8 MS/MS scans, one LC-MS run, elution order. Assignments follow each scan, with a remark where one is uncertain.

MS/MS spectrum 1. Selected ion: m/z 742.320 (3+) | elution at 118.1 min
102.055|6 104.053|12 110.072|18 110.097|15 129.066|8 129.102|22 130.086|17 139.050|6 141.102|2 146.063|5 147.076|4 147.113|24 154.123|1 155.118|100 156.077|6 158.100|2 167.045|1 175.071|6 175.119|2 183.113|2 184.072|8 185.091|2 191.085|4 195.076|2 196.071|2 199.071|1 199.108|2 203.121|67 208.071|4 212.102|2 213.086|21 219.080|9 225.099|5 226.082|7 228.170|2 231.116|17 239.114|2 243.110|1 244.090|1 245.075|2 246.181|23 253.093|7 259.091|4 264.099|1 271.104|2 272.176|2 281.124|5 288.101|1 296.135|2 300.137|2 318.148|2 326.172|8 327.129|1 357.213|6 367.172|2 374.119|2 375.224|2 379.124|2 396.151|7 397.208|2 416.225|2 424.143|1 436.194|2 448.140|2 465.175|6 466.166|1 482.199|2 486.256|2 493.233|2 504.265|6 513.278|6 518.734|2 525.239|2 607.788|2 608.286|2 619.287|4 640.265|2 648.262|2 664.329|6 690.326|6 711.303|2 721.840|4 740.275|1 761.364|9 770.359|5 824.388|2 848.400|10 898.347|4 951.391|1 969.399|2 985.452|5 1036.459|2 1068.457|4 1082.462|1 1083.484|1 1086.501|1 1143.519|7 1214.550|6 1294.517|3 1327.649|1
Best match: VMSSS[Phospho]NPDLAGTHSAADEEVK
Match confidence: tentative, 55%
Also possible: VMSS[Phospho]SNPDLAGTHSAADEEVK (doubtful, 35%); VMS[Phospho]SSNPDLAGTHSAADEEVK (doubtful, 5%)
Interpreted peaks (first sequence): a2 203.121, y1 147.113, y2 246.181, y1-H2O 129.102, internal PD 213.086, imm. H 110.072, y1-NH3 130.086, b2 231.116, imm. M 104.053, y8 848.400, internal MS 219.080, y7 761.364, internal PDL 326.172, internal AG 129.066, y11 1143.519, y12 1214.550, y4 504.265, y6 690.326, y3-H2O 357.213, y13^2+ 664.329, internal SS 175.071, imm. E 102.055, y15^2+ 770.359, internal HS 225.099, y9 985.452, internal SS-CO 147.076, internal MS-CO 191.085, y14^2+ 721.840, y5 619.287, internal EE 259.091, internal NP 212.102, internal AGTH 367.172, internal GTH 296.135, internal DEE 374.119, internal PD-CO 185.091, y9^2+ 493.233, internal PDLA 397.208, y3 375.224, internal DE 245.075, b3-H2O 300.137, y4-H2O 486.256, internal TH 239.114, y12^2+ isotope 608.286, y2-H2O 228.170, b3 318.148, y12^2+ 607.788, y13 1327.649, internal NPD 327.129, y10 1086.501

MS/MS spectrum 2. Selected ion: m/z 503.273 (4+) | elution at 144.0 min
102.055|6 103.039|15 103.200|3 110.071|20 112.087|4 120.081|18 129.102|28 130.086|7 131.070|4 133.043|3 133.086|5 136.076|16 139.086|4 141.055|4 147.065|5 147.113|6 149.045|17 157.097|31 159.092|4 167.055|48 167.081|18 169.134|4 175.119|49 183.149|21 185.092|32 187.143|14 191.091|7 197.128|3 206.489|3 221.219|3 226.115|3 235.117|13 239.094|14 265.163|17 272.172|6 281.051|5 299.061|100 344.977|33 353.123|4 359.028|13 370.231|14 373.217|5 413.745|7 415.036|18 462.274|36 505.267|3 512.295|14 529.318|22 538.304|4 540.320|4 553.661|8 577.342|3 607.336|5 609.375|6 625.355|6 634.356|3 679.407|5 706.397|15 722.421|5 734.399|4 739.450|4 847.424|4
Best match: SPS[Phospho]PLRGNVVPSPLPTRR
Match confidence: leaning, 65%
Also possible: S[Phospho]PSPLRGNVVPSPLPTRR (doubtful, 25%)
Interpreted peaks (first sequence): y1 175.119, y8^2+ 462.274, b2 185.092, a2 157.097, y4 529.318, b2-H2O 167.081, y4^2+ 265.163, y4-NH3 512.295, y6^2+ 370.231, y15^3+ 553.661, y7^2+ 413.745, y6-NH3 722.421, internal PLRGN 538.304, y6 739.450, imm. R-NH3 112.087

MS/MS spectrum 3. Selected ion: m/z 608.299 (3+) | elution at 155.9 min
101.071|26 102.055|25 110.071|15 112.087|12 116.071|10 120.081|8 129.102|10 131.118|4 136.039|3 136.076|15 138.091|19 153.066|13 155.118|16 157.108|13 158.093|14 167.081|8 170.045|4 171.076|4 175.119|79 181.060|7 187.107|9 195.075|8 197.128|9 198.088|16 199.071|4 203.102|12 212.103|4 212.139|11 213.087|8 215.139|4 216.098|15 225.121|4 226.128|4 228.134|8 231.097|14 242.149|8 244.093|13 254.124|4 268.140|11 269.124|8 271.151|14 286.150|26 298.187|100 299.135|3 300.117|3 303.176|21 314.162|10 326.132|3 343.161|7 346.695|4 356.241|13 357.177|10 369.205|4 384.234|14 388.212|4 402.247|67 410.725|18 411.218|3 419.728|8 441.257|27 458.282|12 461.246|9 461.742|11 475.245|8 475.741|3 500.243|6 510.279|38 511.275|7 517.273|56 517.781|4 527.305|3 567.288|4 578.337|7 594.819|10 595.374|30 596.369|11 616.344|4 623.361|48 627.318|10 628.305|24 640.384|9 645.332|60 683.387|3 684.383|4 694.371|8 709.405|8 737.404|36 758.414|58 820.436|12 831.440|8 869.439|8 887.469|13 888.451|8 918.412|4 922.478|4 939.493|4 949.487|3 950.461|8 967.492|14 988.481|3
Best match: RNLGS[Phospho]INTELQDVQR
Match confidence: confident, 99%
Modifications: phosphorylation on S5
Interpreted peaks: y1 175.119, y3 402.247, y5 645.332, y6 758.414, y4 517.273, b6-H3PO4 623.361, b5-H3PO4 510.279, b7-H3PO4 737.404, b4 441.257, imm. Q 101.071, y2-NH3 286.150, imm. E 102.055, y5-NH3 628.305, y2 303.176, internal NT-H2O 198.088, internal NT 216.098, b9-H3PO4 967.492, b2 271.151, internal TE 231.097, y1-NH3 158.093, b3 384.234, internal QD 244.093, y1-H2O 157.108, a3 356.241, imm. R-NH3 112.087, internal TE-CO 203.102, y5-H2O 627.318, y5-H2O^2+ 314.162, internal LQD 357.177, internal TE-H2O 213.087, b8-H3PO4^2+ 419.728, internal NL 228.134, y7-H2O 869.439, internal LQ 242.149, internal QDV 343.161, y4-NH3 500.243, b7-H3PO4^2+ 369.205, b2-NH3 254.124, b8-H2O 918.412

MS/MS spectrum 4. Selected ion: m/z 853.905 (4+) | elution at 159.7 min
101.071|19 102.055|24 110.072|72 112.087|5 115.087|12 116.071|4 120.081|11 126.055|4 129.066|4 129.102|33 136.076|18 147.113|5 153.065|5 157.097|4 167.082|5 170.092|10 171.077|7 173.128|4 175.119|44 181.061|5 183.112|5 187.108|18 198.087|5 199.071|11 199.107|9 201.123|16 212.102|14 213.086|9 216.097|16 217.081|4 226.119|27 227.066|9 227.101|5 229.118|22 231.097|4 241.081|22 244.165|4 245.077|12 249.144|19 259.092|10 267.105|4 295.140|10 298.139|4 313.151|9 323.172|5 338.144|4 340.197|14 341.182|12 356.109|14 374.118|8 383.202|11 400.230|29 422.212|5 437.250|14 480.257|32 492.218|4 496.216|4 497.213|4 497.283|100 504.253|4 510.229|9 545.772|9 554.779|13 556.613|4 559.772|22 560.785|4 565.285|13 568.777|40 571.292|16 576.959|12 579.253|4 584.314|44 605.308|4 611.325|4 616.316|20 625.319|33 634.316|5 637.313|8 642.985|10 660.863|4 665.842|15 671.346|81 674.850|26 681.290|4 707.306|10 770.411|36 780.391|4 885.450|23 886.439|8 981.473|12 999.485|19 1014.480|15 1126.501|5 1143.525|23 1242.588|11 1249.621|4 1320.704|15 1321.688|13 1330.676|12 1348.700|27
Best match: EPGRPTPTYHLVPNTS[Phospho]QSQVEEDVSSPPQR
Match confidence: tentative, 40%
Also possible: EPGRPTPTYHLVPNTSQS[Phospho]QVEEDVSSPPQR (doubtful, 35%); EPGRPTPTYHLVPNT[Phospho]SQSQVEEDVSSPPQR (doubtful, 20%)
Interpreted peaks (first sequence): y4 497.283, y6 671.346, imm. H 110.072, y1 175.119, y5 584.314, b10^2+ 568.777, y7 770.411, b11^2+ 625.319, y4-NH3 480.257, y3 400.230, b12 1348.700, internal PQ 226.119, b12^2+ 674.850, a1 102.055, y10 1143.525, y8 885.450, b10-H2O^2+ 559.772, internal VE 229.118, internal EE-H2O 241.081, b11-H2O^2+ 616.316, b9 999.485, y4^2+ 249.144, imm. Q 101.071, internal VS 187.108, imm. Y 136.076, internal NT 216.097, internal VE-CO 201.123, y9 1014.480, a12 1320.704, b12-H2O^2+ 665.842, internal EED-H2O 356.109, b4-NH3^2+ 212.102, b9-H2O 981.473, internal ED 245.077, b12-H2O 1330.676, y11 1242.588, y3-NH3 383.202, internal PNT-H2O 295.140, internal EE 259.092, a2 199.107, internal PNT 313.151, internal ED-H2O 227.066, internal EED 374.118, imm. R-NH3 112.087, internal NT-H2O 198.087, b2 227.101, b4-H2O 422.212, internal PPQ 323.172, y10-NH3 1126.501, internal EE-CO 231.097, b11 1249.621, b14^2+ 780.391, internal ED-CO 217.081

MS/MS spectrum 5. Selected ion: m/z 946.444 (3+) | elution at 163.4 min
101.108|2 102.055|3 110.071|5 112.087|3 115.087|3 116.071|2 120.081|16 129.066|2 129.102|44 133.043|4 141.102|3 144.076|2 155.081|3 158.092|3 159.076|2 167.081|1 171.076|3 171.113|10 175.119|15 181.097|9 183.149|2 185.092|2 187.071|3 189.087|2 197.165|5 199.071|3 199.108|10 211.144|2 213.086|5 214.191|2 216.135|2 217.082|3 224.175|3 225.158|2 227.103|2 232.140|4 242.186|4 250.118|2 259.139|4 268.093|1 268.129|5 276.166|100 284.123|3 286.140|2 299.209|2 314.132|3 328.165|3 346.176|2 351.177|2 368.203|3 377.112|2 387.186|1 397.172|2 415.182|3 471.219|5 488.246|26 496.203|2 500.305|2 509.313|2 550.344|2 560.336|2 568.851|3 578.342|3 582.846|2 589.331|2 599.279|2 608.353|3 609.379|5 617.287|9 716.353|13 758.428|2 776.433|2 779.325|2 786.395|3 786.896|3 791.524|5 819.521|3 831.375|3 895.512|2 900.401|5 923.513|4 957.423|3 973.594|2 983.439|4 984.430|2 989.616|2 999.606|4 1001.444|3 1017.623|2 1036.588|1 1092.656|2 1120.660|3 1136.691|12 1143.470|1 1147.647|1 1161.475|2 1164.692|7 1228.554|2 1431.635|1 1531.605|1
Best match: KLGPGRPLPTFPTSEC[Carbamidomethyl]TS[Phospho]DVEPDTR
Match confidence: fairly confident, 90%
Also possible: KLGPGRPLPTFPTSEC[Carbamidomethyl]T[Phospho]SDVEPDTR (doubtful, 5%)
Modifications: carbamidomethylation on C16 and phosphorylation on S18
Interpreted peaks (first sequence): y2 276.166, y4 488.246, imm. F 120.081, y1 175.119, y6 716.353, a11 1136.691, internal PT 199.108, internal LG 171.113, y5 617.287, internal PT-H2O 181.097, b11 1164.692, internal PTS-H2O 268.129, y4-NH3 471.219, internal PD 213.086, a8 791.524, y8-H3PO4 900.401, b6 609.379, y2-NH3 259.139, b10-H2O 999.606, b2 242.186, imm. C(cam) 133.043, b8 819.521, y1-NH3 158.092, internal TS-H2O 171.076, internal GP 155.081, imm. E 102.055, internal PTSE 415.182, internal GPGR 368.203, internal SE 217.082, b3-H2O^2+ 141.102, y7 831.375, y9-H3PO4 1001.444, b2-H2O 224.175, internal SE-H2O 199.071, internal PTF-H2O 328.165, imm. R-NH3 112.087, internal PDT 314.132, b10^2+ 509.313, b10 1017.623, internal PD-CO 185.092, a1 101.108, b10-H2O^2+ 500.305, b2-NH3 225.158, internal PTS 286.140, b11^2+ 582.846, b3 299.209, y10-H3PO4 1161.475, internal EP 227.103, y5-H2O 599.279, internal TS 189.087, internal PL-CO 183.149, internal PTF 346.176, a2 214.191, internal PL 211.144, internal SEC[Carbamidomethyl] 377.112, b11-NH3 1147.647

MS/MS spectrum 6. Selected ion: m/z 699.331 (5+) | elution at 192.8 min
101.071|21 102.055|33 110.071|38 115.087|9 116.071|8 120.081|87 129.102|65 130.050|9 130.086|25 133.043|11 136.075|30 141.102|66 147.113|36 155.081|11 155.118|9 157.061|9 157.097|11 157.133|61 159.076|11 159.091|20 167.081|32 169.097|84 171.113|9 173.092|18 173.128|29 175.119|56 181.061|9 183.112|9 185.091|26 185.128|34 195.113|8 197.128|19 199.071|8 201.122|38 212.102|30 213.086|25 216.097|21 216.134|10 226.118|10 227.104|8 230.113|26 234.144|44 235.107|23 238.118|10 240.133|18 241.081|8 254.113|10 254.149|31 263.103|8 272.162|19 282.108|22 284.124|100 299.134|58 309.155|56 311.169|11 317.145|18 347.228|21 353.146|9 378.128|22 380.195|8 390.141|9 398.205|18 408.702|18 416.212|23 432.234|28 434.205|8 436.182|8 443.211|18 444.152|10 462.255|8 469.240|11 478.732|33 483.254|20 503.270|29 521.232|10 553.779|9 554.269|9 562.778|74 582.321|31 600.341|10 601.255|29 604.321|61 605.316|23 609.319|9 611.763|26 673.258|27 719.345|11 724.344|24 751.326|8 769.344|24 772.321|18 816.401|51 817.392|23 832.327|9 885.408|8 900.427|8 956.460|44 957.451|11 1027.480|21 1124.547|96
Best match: ALSQTVPSSGTNGVSLPADC[Carbamidomethyl]TGAVPAAS[Phospho]PDTAAWR
Match confidence: fairly confident, 90%
Modifications: carbamidomethylation on C20 and phosphorylation on S28
Interpreted peaks: internal PAD 284.124, y11-H3PO4 1124.547, y11-H3PO4^2+ 562.778, y5 604.321, a2 157.133, internal SQT-H2O 299.134, y1 175.119, y7 816.401, y9-H3PO4 956.460, b2 185.128, y9-H3PO4^2+ 478.732, b3-H2O 254.149, b6-H2O 582.321, internal TGA-H2O 212.102, y4 503.270, y3 432.234, internal TGA 230.113, y11^2+ 611.763, internal SQTV 416.212, imm. Q 101.071, imm. W 159.091, b5-H2O 483.254, b3 272.162, y8-H3PO4^2+ 443.211, internal PAA 240.133, internal SQT 317.145, y7^2+ 408.702, imm. C(cam) 133.043, y6 719.345, b6 600.341, internal PADC[Carbamidomethyl] 444.152, internal C[Carbamidomethyl]TGA 390.141

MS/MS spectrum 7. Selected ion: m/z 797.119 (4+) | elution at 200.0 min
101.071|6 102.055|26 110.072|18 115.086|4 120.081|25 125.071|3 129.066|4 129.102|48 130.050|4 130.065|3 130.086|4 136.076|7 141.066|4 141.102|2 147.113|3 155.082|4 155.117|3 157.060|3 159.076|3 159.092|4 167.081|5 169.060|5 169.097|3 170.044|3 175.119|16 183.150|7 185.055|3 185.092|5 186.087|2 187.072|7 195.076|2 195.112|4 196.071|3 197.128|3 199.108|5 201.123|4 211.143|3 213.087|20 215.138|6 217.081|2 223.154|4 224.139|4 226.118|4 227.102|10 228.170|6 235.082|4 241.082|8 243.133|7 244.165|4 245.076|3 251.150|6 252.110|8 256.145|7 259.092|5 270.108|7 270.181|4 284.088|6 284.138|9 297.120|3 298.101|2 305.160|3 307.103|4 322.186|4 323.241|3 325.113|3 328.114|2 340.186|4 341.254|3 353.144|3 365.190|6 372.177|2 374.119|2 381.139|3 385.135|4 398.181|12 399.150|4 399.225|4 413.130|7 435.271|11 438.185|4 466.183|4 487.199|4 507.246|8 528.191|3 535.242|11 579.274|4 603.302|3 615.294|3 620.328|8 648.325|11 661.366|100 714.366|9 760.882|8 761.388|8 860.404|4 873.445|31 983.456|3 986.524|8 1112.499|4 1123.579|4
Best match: VKLEEDPDGEEGSS[Phospho]IPWNHLPDPEIFR
Match confidence: tentative, 60%
Also possible: VKLEEDPDGEEGS[Phospho]SIPWNHLPDPEIFR (doubtful, 35%)
Interpreted peaks (first sequence): y5 661.366, y7 873.445, imm. E 102.055, imm. F 120.081, imm. H 110.072, y1 175.119, internal PWN 398.181, internal PWNHL 648.325, internal PWNH 535.242, y3 435.271, b6 714.366, y8 986.524, y12^2+ isotope 761.388, y12^2+ 760.882, internal PDG 270.108, b2 228.170, internal NHL 365.190, y9 1123.579, internal PDGE 399.150, internal DPDG 385.135, imm. W 159.092, internal LEED 487.199, internal PEI 340.186, y2 322.186, internal WNH 438.185, b10 1112.499, y2-NH3 305.160, b9 983.456, b2-NH3 211.143, internal PDGEE 528.191, b3 341.254, b3-H2O 323.241, internal LEE 372.177, internal DPD 328.114, internal EED 374.119

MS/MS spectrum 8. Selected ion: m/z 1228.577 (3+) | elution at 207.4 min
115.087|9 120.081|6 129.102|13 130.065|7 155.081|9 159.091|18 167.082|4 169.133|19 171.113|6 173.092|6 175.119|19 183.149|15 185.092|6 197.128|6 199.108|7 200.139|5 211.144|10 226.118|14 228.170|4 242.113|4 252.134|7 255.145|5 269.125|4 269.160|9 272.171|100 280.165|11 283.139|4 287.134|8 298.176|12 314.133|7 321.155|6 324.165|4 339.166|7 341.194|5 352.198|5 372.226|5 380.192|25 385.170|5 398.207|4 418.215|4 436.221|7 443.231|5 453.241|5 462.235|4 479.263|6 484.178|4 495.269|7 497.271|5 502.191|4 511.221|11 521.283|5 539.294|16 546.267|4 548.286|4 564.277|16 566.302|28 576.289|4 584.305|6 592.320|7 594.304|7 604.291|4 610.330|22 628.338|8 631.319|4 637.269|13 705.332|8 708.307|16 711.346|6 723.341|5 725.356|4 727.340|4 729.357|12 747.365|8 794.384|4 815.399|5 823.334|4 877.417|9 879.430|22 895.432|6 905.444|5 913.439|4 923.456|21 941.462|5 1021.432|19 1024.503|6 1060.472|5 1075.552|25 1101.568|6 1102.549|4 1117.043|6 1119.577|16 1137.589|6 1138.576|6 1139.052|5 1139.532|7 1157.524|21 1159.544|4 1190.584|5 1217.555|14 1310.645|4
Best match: GGATPLSYPSPGPQPPGPSWTATFDPVPTDAPTS[Phospho]PR
Match confidence: fairly confident, 90%
Modifications: phosphorylation on S34
Interpreted peaks: y2 272.171, internal PGPQ 380.192, y6-H3PO4 610.330, y9-H3PO4 923.456, y9 1021.432, internal PV-CO 169.133, y1 175.119, imm. W 159.091, y11-H3PO4 1119.577, y6 708.307, internal PSPGPQ 564.277, y5-H3PO4 539.294, internal PL-CO 183.149, internal PQ 226.118, y11 1217.555, y5 637.269, b8-H2O 729.357, internal PLS 298.176, y9^2+ 511.221, internal PLS-H2O 280.165, internal PL 211.144, internal PG 155.081, b8 747.365, b4 287.134, internal PGP 252.134, internal TP 199.108, internal PTD 314.133, internal PSPG 339.166, internal PSPGP 436.221, internal TP-CO 171.113, internal PS 185.092, internal AT 173.092, b6-H2O 479.263, imm. F 120.081, b7 584.305, internal PV 197.128, y2-NH3 255.145, internal PTDA 385.170, b6 497.271, y3-H3PO4 341.194, y7 823.334, internal SPG 242.113, internal GPQ 283.139, y9-H3PO4^2+ 462.235, b14 1310.645, y7-H3PO4 725.356, internal PS-H2O 167.082, b4-H2O 269.125, b10-H2O 913.439

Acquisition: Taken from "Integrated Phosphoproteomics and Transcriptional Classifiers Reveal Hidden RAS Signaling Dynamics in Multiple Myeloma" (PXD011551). organism=Homo sapiens. Cells lysed in guanidine HCl, trypsin digested, desalted on C18, phosphopeptides enriched by Fe3+-IMAC; nanoLC 3.5 h gradient on C18, Q Exactive Plus, data-dependent HCD, label-free. Sample details: health: multiple myeloma; strain: MM.1S; extract: phosphopeptide enrichment (Fe3+-IMAC). Protease for the digest: trypsin. MS instrument: Q Exactive Plus | fragmentation: HCD.